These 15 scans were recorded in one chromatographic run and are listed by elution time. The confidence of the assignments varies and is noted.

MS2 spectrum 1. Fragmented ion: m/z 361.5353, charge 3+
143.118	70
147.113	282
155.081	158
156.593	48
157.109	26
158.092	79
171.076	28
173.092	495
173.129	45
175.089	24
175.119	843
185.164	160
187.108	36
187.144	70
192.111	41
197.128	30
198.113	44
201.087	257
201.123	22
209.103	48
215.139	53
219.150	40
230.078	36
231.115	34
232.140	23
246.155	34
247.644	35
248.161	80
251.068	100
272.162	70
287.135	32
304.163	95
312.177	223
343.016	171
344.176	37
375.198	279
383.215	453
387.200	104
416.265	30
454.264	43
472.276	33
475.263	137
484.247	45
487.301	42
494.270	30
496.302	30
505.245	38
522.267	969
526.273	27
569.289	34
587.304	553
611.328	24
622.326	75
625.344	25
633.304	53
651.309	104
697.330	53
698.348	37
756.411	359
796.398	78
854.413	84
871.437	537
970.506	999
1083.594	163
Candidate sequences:
1) K[+14.0157]ELSDIAHR - high
Molecular formula: C46H79N15O15; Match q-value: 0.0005
Fragment matches: 175.119 is y1, 587.304 is b5, 383.215 is y3, 312.177 is y2, 158.092 is y1-NH3, 272.162 is b2, 156.593 is y2²⁺, 454.264 is b4-H2O, 192.111 is y3²⁺, 569.289 is b5-H2O, 472.276 is b4, 496.302 is y4, 157.109 is y1-H2O, 611.328 is y5

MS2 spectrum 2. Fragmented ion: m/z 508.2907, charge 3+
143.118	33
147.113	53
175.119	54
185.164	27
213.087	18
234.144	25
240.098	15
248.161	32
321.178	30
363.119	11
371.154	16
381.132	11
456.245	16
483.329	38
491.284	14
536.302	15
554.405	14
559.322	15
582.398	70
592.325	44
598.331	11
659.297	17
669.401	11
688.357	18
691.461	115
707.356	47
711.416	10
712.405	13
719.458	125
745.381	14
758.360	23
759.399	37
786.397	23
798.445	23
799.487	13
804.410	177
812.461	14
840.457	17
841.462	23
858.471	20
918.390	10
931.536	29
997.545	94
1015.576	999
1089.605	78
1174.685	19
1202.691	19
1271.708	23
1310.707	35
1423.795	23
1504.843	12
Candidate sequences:
1) VLK[+14.0157]QVHPDTGISSK - high
Molecular formula: C67H115N19O21; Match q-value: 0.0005
Fragment matches: 804.410 is y8, 719.458 is b6, 691.461 is a6, 1089.605 is b10, 582.398 is b5, 147.113 is y1, 707.356 is y7, 592.325 is y6, 483.329 is b4, 1310.707 is y12, 321.178 is y3, 931.536 is b8, 185.164 is a2, 234.144 is y2, 786.397 is y8-H2O, 1271.708 is b12-H2O, 1423.795 is y13, 1202.691 is b11, 213.087 is internal PD, 371.154 is internal PDTG, 536.302 is b10-H2O²⁺, 554.405 is a5, 491.284 is y5, 799.487 is b7-NH3, 712.405 is y13²⁺

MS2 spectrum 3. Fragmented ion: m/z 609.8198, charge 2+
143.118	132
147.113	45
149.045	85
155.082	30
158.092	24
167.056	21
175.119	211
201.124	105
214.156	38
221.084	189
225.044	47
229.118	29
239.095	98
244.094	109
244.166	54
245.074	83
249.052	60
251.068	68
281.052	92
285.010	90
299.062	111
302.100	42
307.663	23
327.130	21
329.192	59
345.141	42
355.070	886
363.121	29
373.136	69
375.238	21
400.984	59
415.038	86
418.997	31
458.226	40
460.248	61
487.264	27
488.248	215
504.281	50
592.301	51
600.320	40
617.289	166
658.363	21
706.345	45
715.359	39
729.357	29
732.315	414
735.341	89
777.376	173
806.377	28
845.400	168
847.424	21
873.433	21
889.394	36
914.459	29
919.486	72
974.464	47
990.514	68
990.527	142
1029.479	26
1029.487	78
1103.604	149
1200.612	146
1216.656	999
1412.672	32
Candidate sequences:
1) DIAK[+14.0157]ASDEVTR - high
Molecular formula: C50H87N15O20; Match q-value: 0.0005
Fragment matches: 175.119 is y1, 777.376 is y7, 1103.604 is y10, 990.527 is y9, 201.124 is a2, 919.486 is y8, 460.248 is y8²⁺, 504.281 is y4, 706.345 is y6, 715.359 is b7, 229.118 is b2, 158.092 is y1-NH3, 375.238 is y3

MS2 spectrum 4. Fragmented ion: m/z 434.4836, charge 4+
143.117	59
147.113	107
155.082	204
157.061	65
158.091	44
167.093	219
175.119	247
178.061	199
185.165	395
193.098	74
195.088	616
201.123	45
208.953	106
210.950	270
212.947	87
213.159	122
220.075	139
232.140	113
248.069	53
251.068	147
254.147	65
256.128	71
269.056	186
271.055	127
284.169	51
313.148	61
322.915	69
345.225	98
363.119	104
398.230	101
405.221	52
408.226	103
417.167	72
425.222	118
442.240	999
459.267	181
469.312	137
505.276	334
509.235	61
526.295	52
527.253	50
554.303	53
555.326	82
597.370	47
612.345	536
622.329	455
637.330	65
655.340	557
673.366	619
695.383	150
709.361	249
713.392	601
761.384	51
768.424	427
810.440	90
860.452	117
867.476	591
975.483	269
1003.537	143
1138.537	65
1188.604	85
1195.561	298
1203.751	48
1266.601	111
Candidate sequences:
1) K[+14.0157]ALAAAGYDVEK[+14.0157]NNSR - very low
Fragment matches: 1195.561 is y10, 975.483 is y8, 175.119 is y1, 469.312 is b5, 860.452 is y7, 1266.601 is y11, 1138.537 is y9, 761.384 is y6, 597.370 is b7, 158.091 is y1-NH3

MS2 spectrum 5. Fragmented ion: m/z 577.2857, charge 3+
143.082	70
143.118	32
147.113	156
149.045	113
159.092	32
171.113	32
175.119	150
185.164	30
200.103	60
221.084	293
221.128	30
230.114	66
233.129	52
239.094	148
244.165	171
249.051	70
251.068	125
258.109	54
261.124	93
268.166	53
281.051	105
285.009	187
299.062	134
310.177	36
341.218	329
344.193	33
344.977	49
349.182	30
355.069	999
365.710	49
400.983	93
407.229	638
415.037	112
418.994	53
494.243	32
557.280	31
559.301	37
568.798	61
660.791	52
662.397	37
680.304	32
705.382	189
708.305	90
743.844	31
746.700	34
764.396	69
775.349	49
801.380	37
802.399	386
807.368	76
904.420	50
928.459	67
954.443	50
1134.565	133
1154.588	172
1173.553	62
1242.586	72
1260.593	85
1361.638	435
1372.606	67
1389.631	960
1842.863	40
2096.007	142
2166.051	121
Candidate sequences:
1) RITC[+57.0215]RN[+0.9840]GQWSEPPK - high
Molecular formula: C73H116N24O23S
Fragment matches: 1389.631 is b11, 1361.638 is a11, 802.399 is b6, 341.218 is y3, 244.165 is y2, 147.113 is y1, 1260.593 is b10, 1242.586 is b10-H2O, 1372.606 is b11-NH3, 928.459 is y8, 1173.553 is b9, 344.193 is b5²⁺, 171.113 is y3²⁺, 680.304 is y11²⁺, 494.243 is b8²⁺, 159.092 is immonium W, 743.844 is b12²⁺

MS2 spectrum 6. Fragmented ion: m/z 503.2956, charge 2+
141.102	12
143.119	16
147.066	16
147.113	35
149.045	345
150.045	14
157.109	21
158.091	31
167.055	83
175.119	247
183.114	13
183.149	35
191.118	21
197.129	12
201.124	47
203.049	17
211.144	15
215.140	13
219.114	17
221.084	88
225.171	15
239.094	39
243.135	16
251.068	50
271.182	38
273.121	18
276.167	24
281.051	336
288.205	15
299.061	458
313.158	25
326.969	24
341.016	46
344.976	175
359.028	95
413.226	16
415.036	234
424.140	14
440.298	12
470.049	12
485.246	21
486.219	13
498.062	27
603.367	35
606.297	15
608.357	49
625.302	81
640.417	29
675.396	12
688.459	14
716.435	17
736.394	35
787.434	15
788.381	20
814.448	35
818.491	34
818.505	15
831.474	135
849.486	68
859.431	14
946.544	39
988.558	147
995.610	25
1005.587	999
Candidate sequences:
1) RLAVYIDR - high
Molecular formula: C45H76N14O12; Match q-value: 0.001
Fragment matches: 1005.587 is parent, 175.119 is y1, 831.474 is b7, 849.486 is y7, 814.448 is b7-NH3, 603.367 is b5, 736.394 is y6, 158.091 is y1-NH3, 157.109 is y1-H2O, 273.121 is y2-NH3, 440.298 is b4

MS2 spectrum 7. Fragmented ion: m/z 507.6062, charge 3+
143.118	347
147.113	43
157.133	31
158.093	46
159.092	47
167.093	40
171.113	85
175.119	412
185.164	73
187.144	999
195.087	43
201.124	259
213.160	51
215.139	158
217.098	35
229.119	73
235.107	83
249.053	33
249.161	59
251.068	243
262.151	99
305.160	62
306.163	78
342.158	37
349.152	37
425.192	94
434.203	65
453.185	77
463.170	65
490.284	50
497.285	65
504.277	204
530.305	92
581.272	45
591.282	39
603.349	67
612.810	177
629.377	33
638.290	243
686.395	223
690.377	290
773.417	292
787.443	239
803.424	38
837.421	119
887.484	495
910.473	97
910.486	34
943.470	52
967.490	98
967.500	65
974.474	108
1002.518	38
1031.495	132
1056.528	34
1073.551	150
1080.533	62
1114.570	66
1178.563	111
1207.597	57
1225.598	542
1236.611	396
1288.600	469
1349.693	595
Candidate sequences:
1) AVLYADYRAPGPAR selected as M+1 - very high
Molecular formula: C69H106N20O19; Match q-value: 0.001
Fragment matches: 1349.693 is y12, 887.484 is y8, 175.119 is y1, 1236.611 is y11, 143.118 is a2, 1073.551 is y10, 171.113 is b2, 497.285 is y5, 158.093 is y1-NH3, 1002.518 is y9, 1056.528 is y10-NH3

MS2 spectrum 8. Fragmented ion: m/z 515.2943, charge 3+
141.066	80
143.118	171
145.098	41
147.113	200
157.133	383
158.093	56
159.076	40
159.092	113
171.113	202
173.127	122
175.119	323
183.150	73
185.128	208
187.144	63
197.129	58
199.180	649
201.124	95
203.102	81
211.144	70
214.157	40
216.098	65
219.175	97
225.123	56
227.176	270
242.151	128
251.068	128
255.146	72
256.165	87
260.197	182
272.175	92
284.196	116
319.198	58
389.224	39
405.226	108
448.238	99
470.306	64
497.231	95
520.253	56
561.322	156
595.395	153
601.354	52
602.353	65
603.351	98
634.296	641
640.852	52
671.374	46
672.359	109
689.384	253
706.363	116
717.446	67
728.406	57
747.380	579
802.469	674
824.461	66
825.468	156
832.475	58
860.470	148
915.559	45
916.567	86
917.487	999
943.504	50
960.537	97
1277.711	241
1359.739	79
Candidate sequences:
1) ALASQLQDSLK[+14.0157]DLK - moderate
2) ALASQLQDSLKD[+14.0157]LK - very low
The doubt is over which residue is modified.
Fragment matches, taking the likeliest candidate: 157.133 is a2, 185.128 is b2, 147.113 is y1, 260.197 is y2, 960.537 is y8, 256.165 is b3, 1359.739 is y12, 717.446 is y6, 832.475 is y7, 728.406 is y13-NH3²⁺, 943.504 is y8-NH3, 671.374 is y12-H2O²⁺

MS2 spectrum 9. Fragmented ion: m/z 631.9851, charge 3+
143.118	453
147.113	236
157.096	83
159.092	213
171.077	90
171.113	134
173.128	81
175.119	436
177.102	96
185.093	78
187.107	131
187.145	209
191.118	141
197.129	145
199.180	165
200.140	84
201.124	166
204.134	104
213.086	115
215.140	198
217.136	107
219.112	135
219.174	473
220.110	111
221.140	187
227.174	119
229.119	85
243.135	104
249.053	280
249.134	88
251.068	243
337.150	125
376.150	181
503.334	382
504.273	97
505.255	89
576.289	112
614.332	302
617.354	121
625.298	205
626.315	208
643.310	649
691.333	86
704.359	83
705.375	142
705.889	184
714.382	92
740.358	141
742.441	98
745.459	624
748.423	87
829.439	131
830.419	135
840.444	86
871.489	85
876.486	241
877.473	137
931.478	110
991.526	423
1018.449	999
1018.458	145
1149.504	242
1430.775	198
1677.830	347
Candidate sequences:
1) YK[+14.0157]SYSPYDMLESIRK - moderate
2) K[+14.0157]YSYSPYDMLESIRK - very low
These differ by one swap of neighbours.
Fragment matches, taking the likeliest candidate: 1018.449 is b8, 643.310 is b5, 745.459 is y6, 991.526 is y8, 503.334 is y4, 1149.504 is b9, 876.486 is y7, 147.113 is y1, 626.315 is y10²⁺, 625.298 is b5-H2O, 376.150 is internal PYD, 740.358 is b6, 200.140 is y3-NH3²⁺

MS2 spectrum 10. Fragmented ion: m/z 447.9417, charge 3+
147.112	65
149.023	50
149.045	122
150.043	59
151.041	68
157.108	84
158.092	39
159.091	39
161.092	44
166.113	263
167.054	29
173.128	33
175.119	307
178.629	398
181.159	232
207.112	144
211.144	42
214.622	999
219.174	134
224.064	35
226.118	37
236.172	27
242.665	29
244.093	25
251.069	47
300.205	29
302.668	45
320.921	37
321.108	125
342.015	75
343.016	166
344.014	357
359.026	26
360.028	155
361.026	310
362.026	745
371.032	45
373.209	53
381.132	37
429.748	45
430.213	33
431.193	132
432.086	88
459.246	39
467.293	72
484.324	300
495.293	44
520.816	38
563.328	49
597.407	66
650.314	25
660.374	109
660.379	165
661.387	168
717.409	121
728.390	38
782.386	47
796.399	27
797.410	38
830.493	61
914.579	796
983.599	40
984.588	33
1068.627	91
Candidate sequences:
1) RRN[+0.9840]GFLLPLVR - very high
Molecular formula: C61H104N20O14; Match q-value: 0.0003
Fragment matches: 214.622 is b3²⁺, 914.579 is y8, 175.119 is y1, 484.324 is y4, 1068.627 is b9, 157.108 is b2²⁺, 467.293 is y4-NH3, 597.407 is y5, 373.209 is b6²⁺, 429.748 is b7²⁺, 158.092 is y1-NH3, 728.390 is b6-NH3, 242.665 is y4²⁺

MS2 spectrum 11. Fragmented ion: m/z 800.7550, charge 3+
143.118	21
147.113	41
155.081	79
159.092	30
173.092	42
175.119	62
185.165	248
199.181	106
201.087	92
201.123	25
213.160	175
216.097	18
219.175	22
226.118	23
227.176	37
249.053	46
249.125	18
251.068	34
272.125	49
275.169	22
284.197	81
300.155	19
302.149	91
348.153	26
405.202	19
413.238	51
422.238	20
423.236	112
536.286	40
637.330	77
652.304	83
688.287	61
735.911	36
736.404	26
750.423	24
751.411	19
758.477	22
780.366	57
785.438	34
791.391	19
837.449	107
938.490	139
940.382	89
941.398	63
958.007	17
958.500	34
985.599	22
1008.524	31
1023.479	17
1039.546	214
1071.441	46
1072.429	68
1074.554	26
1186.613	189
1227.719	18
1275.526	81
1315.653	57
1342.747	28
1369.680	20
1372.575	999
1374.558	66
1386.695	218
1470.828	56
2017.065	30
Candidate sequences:
1) EAALTSEEVGADLEQVEVLQK[+14.0157]K - very low
2) EAALTSEEVGADLEQVE[+14.0157]VLQKK - very low
The doubt is over which residue is modified.
Fragment matches, taking the likeliest candidate: 201.087 is b2, 1470.828 is y13, 272.125 is b3, 173.092 is a2, 147.113 is y1, 735.911 is y13²⁺, 785.438 is y14²⁺, 1008.524 is y18²⁺, 1342.747 is y11, 985.599 is y8, 758.477 is y6, 1227.719 is y10, 958.007 is y17²⁺

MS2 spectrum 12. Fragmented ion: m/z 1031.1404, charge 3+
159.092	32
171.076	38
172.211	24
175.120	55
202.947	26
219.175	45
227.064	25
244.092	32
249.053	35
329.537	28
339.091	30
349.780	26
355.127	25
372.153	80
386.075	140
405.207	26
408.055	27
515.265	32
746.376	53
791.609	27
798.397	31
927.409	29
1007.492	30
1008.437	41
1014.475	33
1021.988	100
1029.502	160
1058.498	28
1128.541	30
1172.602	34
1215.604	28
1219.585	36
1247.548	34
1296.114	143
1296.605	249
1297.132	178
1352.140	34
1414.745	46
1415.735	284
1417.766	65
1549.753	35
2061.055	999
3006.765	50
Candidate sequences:
1) QDQQPGPGEAPHTQAFGEWPWGQELGSR selected as M+1 - high
Molecular formula: C136H192N40O44; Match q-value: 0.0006
Fragment matches: 1296.605 is y24²⁺+i, 1029.502 is y9, 1296.114 is y24²⁺, 372.153 is b3, 175.120 is y1, 746.376 is y7, 1008.437 is b10, 515.265 is y9²⁺, 244.092 is b2, 159.092 is immonium W, 1215.604 is y10, 227.064 is b2-NH3, 355.127 is b3-NH3

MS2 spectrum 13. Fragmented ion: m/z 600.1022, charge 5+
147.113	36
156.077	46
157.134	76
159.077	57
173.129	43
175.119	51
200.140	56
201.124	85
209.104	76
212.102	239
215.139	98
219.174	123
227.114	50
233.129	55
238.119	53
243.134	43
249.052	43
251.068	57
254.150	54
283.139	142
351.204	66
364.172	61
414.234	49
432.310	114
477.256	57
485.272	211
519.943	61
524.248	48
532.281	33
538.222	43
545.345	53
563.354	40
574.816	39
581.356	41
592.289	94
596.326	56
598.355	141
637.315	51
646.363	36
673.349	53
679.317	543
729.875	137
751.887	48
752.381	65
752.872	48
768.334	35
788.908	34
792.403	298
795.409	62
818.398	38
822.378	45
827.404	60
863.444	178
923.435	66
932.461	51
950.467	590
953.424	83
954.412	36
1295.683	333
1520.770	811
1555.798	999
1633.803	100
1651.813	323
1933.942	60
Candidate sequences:
1) KVADALTNAVAHVDDMPNALSALSDLHAH - very high
Molecular formula: C128H206N38O43S; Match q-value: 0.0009
Fragment matches: 1520.770 is b15, 950.467 is y9, 679.317 is y6, 1651.813 is b16, 792.403 is y7, 212.102 is internal PN, 485.272 is b5, 863.444 is y8, 283.139 is internal PNA, 598.355 is b6, 1633.803 is b16-H2O, 215.139 is internal LT, 592.289 is y5, 201.124 is internal LS, 209.104 is y2-H2O, 923.435 is b18-NH3²⁺, 752.381 is b15-NH3²⁺, 364.172 is y3, 1933.942 is b19, 159.077 is internal SA, 477.256 is y4, 596.326 is b12²⁺, 673.349 is y13²⁺, 932.461 is y9-H2O, 227.114 is y2, 414.234 is b4, 751.887 is b15-H2O²⁺, 156.077 is y1, 173.129 is internal LS-CO, 532.281 is y10²⁺

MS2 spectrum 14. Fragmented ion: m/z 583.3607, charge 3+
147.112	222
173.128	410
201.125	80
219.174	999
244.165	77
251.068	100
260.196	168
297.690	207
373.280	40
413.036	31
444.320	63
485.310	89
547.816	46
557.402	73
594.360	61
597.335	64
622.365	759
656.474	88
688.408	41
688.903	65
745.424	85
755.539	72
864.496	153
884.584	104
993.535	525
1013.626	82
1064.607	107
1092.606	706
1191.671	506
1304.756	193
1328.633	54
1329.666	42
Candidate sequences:
1) K[+14.0157]ALTGHLEEVVLALLK - moderate
Fragment matches: 622.365 is b6, 1092.606 is b10, 993.535 is b9, 1191.671 is b11, 147.112 is y1, 1304.756 is b12, 260.196 is y2, 864.496 is b8, 1064.607 is a10, 884.584 is y8, 485.310 is b5, 656.474 is y6, 1013.626 is y9, 557.402 is y5, 755.539 is y7, 688.903 is b13²⁺+i, 444.320 is y4, 688.408 is b13²⁺, 373.280 is y3

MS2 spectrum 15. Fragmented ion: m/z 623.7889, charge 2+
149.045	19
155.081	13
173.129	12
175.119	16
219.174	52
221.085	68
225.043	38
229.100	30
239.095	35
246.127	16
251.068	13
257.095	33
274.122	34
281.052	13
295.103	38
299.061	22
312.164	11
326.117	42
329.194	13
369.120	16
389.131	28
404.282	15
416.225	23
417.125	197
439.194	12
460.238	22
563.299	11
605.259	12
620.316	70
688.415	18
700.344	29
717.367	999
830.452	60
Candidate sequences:
1) C[+39.9949]LC[+57.0215]LPGFSGPR - moderate
Fragment matches: 717.367 is y7, 417.125 is b3, 620.316 is y6, 830.452 is y8, 274.122 is internal LC[+57.0215], 257.095 is b2, 229.100 is a2, 700.344 is y7-NH3, 389.131 is a3, 416.225 is y4, 246.127 is internal LC[+57.0215]-CO, 175.119 is y1, 155.081 is internal PG, 329.194 is y3, 563.299 is y5, 312.164 is y3-NH3

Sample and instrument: organism=Homo sapiens. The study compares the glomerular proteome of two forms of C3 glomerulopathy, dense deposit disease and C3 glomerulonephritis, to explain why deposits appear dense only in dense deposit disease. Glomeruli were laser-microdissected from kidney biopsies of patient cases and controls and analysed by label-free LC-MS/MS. FFPE kidney sections; glomeruli laser-microdissected, heat-extracted in Tris/zwittergent, reduced (TCEP), alkylated, trypsin/LysC digested; nanoLC C18 80-min gradient, DDA on Orbitrap Exploris 480 or Q Exactive HF. Recorded for this sample: material: laser-microdissected glomeruli (FFPE kidney biopsy); clinical group: C3 glomerulonephritis. Enzymatic digestion was performed using trypsin.